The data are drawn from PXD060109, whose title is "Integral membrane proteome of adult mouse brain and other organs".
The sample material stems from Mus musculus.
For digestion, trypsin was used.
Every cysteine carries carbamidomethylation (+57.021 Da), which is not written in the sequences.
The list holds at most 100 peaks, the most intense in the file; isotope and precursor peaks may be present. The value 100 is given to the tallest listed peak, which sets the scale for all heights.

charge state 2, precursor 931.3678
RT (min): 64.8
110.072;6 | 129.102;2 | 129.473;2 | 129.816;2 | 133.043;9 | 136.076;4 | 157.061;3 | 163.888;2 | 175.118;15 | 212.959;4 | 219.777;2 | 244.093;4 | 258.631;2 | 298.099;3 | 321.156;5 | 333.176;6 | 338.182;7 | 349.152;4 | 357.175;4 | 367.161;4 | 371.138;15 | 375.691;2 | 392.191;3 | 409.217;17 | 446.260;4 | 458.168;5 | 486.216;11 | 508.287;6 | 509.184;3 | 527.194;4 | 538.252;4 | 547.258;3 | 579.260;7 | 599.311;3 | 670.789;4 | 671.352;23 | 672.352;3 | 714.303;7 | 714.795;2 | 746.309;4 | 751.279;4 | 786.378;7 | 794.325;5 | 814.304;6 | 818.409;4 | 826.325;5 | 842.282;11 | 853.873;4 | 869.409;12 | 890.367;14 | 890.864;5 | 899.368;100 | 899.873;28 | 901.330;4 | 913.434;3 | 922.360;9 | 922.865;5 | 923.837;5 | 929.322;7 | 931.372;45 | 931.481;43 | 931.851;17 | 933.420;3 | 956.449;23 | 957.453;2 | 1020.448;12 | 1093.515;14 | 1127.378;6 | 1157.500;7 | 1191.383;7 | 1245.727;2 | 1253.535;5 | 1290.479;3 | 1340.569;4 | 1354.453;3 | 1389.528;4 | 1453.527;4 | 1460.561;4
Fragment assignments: 175.12 [y1 +R] | 338.18 [y2 +Y] | 409.22 [y3 +A] | 508.29 [y4 +V] | 671.35 [y5 +Y] | 786.38 [y6 +D] | 933.42 [y7 +M[Oxidation]] | 1020.45 [y8 +S] | 1157.50 [y9 +H] | 579.26 [y9^2+] | 746.31 [y12^2+ +SSC] | 826.33 [y13^2+ +C] | 371.14 [b3 +[Gln->pyro-Glu]-QVC] | 458.17 [b4 +S] | 842.28 [b7 +SCH] | 929.32 [b8 +S] | 1191.38 [b10 +M[Oxidation]D] | 1354.45 [b11 +Y] | 1453.53 [b12 +V] | 321.16 [y2-NH3] | 392.19 [y3-NH3] | 869.41 [y7-CH4SO] | 956.45 [y8-CH4SO] | 547.26 [y9-CH4SO^2+] | 1253.54 [y10-CH4SO] | 1340.57 [y11-CH4SO] | 714.30 [y12-CH4SO^2+] | 527.19 [b5-H2O] | 1460.56 [b13-CH4SO] | 901.33 [a8] | 899.37 [prec-CH4SO^2+] | 922.36 [prec-H2O^2+] | 931.37 [prec^2+] | 110.07 [immonium H] | 133.04 [immonium C(cam)] | 136.08 [immonium Y] | 672.35 [y5 iso1] | 899.87 [prec-CH4SO^2+ iso1] | 922.87 [prec-H2O^2+ iso1] | 957.45 [y8-CH4SO iso1]
Proposed sequence: [Gln->pyro-Glu]-QVCSSCHSM[Oxidation]DYVAYR [almost certain]
Modified residues: cyclisation to pyroglutamate on the N-terminus and oxidation on M9
Formula: C76H112N22O27S3
Calculated mass: 1860.7229 Da
Intensity explained: 68%
Bond coverage: 12 of 14
Protein match: Cytochrome c1, heme protein, mitochondrial (Cyc1, Q9D0M3)
Position in protein: 119-133
Observed mass: 1860.721 Da
Order not shown by the fragments: Q1-V2, S5-C6